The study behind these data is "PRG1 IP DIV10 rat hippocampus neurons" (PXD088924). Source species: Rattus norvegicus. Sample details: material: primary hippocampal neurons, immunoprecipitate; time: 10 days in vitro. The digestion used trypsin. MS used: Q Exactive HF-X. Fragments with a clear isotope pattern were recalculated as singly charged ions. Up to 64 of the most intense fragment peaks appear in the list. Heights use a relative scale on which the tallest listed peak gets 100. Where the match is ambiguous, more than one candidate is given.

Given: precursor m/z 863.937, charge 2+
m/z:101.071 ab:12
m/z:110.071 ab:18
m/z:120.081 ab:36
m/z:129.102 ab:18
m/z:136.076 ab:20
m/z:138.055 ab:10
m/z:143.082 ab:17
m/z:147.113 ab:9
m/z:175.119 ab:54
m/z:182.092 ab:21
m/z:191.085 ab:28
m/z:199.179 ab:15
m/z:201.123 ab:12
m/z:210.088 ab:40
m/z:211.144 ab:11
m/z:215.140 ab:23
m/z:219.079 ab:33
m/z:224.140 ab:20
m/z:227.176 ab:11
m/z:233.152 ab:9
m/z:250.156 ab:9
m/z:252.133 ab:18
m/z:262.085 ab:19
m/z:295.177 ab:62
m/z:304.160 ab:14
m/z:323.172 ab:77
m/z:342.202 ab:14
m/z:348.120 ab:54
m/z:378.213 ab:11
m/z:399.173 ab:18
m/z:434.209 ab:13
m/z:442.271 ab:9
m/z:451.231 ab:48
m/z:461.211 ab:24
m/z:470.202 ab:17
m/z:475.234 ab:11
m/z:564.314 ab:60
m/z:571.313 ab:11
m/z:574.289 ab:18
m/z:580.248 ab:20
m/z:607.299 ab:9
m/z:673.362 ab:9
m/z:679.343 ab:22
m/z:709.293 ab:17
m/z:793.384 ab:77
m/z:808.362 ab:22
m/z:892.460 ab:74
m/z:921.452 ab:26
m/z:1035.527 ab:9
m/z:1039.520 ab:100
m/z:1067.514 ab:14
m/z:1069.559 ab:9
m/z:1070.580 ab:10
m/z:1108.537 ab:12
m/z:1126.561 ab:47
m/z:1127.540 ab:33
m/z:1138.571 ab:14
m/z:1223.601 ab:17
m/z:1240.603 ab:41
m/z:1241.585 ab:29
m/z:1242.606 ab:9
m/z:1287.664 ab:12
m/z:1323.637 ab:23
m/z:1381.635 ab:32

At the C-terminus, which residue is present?
Threonine (T).

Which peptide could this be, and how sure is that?
SMELLVEHQAQDILT (99%)

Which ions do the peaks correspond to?
101.07 (immonium Q), 110.07 (immonium H), 191.09 (a2), 215.14 (y2-H2O), 219.08 (b2), 233.15 (y2), 348.12 (b3), 461.21 (b4), 571.31 (y5-H2O), 574.29 (b5), 673.36 (b6), 921.45 (b8-H2O), 1039.52 (a9), 1067.51 (b9), 1138.57 (b10), 1381.64 (b12)

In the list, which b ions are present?
b2, b3, b4, b5, b6, b9, b10 and b12.

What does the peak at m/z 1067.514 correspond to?
The m/z 1067.514 peak is b9, meaning the first 9 residues (SMELLVEHQ), charge 1+.

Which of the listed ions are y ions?
y2.